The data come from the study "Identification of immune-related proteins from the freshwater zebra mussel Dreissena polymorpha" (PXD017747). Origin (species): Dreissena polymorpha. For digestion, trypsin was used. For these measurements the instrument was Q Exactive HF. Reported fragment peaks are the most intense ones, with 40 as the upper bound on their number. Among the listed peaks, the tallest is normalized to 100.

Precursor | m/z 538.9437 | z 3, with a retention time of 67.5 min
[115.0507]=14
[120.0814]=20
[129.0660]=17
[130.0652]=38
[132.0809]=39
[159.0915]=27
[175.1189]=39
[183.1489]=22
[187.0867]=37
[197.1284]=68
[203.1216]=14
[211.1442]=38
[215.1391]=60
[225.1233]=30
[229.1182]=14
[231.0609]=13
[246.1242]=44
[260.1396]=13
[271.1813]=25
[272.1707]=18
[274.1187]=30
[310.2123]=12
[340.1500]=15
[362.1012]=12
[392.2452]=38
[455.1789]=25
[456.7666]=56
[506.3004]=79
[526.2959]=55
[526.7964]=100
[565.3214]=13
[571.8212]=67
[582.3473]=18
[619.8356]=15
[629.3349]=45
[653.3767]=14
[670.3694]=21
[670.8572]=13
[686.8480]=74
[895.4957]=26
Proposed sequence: ELDDMVELELRPR
Assignment confidence: 0.99
Explained intensity: 49%; Bond coverage: 9 of 12; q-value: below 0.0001; Protein match: Dolichyl-diphosphooligosaccharide--protein glycosyltransferase subunit 1 (DPMN_005286, A0A9D4MRV9); Residues: 305-317; Observed mass: 1613.809 Da; Stretches of unproven order: E1-L2, L8-E9, L10-R11
Peak assignments:
506.30  y8++
686.85  y11++
571.82  y9++
215.14  a2
456.77  y7++
629.33  y10++
175.12  y1
392.25  y6++
225.12  b2-H2O
895.50  y7-NH3
271.18  y4++
455.18  b4-H2O
272.17  y2
340.15  b3-H2O
653.38  y5-NH3
229.12  int. LD
231.06  int. DD
362.10  int. DDM